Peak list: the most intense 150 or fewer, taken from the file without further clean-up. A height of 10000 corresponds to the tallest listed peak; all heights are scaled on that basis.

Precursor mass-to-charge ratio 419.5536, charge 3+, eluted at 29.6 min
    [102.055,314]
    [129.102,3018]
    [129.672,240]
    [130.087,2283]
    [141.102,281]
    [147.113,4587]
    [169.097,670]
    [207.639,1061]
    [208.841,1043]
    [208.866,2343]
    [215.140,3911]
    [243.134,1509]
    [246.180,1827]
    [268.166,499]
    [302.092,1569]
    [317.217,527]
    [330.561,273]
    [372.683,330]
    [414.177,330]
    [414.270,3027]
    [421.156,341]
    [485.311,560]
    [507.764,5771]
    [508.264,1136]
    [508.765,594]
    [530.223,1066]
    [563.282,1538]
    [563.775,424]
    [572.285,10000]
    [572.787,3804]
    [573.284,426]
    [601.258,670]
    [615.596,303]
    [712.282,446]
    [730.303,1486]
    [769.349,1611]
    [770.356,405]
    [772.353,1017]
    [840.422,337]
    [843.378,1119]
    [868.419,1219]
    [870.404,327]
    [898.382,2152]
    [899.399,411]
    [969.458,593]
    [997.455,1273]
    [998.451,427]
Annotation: [(572.285, "y10^2+"), (507.764, "y9^2+"), (147.113, "y1"), (215.140, "a2"), (572.787, "y10^2+ M+1"), (414.270, "y4"), (129.102, "y1-H2O"), (130.087, "y1-NH3"), (246.180, "y2"), (563.282, "y10-H2O^2+"), (243.134, "b2"), (508.264, "y9^2+ M+1"), (843.378, "b7"), (530.223, "internal-EERD"), (207.639, "y4^2+"), (772.353, "b6"), (169.097, "internal-AP"), (508.765, "y9^2+ M+2"), (485.311, "y5"), (317.217, "y3"), (268.166, "internal-PAV"), (573.284, "y10^2+ M+2"), (563.775, "y10-NH3^2+"), (102.055, "immonium E"), (141.102, "internal-AP-CO")]
Top hit: LEERDEAPAVK
P(correct): 0.99
Elemental formula: C53H89N15O20; Intensity explained: 74%; Bond coverage: 7 of 10; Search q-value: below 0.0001; Species: Liquorilactobacillus hordei

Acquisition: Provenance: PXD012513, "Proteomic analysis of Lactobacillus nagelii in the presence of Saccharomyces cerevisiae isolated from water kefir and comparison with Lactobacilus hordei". The sample: organism: Liquorilactobacillus hordei; strain: TMW 1.1822; material: whole culture cells; treatment: none (single culture); time: 10 hour; medium: water kefir medium. Proteins were subjected to digestion with trypsin. Acquisition: HCD on Q Exactive HF.